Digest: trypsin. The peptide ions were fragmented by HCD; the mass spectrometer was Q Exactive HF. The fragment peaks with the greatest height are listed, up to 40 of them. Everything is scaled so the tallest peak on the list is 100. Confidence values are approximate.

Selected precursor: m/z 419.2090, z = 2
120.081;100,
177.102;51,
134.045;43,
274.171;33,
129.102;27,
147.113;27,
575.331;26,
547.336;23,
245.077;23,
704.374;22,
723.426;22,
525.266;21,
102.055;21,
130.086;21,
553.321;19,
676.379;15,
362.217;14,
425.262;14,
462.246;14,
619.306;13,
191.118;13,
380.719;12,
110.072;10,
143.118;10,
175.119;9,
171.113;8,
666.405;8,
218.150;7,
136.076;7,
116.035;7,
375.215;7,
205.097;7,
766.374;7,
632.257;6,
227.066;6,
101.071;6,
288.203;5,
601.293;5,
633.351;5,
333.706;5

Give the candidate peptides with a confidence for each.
{"AFRSLED": "99%"}

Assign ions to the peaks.
102.06: imm. E, 116.04: y_1-18, 120.08: imm. F, 134.05: y_1, 191.12: a_2, 245.08: y_2-18, 375.22: b_3, 462.25: b_4, 547.34: a_5, 575.33: b_5, 601.29: y_5-18, 619.31: y_5, 676.38: a_6, 704.37: b_6, 766.37: y_6

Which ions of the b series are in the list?
b3, b4, b5 and b6.

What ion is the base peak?
At m/z 120.081 the ion is imm. F, which denotes the immonium ion of phenylalanine.

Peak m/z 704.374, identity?
The identity of the m/z 704.374 peak is b_6: the first 6 residues (AFRSLE), charge 1+.

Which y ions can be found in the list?
y1, y5 and y6.